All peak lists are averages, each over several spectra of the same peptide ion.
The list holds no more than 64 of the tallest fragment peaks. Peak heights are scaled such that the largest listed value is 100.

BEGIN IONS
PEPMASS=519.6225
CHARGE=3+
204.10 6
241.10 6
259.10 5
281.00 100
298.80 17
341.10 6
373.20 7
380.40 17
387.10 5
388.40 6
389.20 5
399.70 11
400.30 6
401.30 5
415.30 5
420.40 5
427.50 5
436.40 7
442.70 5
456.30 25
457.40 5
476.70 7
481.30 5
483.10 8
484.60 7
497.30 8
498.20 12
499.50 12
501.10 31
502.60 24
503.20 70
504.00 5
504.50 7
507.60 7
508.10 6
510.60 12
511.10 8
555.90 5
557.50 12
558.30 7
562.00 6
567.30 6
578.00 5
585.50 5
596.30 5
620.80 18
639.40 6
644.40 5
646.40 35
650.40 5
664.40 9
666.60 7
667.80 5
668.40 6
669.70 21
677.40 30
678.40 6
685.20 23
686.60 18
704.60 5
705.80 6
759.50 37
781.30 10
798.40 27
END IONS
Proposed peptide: IALSDNALIEEALGK
Assignment confidence: high
Modifications: none | Calculated mass: 1555.8457 Da | Matched intensity: 29% | Backbone bonds with an ion: 6 of 14 | Organism: Schizosaccharomyces pombe | Order not shown by the fragments: I1-A7, G14-K15
Peak labels: 204.10 (y2); 380.40 (y7^2+); 388.40 (y4); 399.70 (b8^2+); 456.30 (b9^2+); 620.80 (b12^2+); 646.40 (y6); 677.40 (b13^2+); 685.20 (b7); 759.50 (y7); 798.40 (b8)

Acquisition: The sample was sourced from Schizosaccharomyces pombe. Ions fragmented via CID. Fragment masses are of low resolution, good to about 0.5 m/z.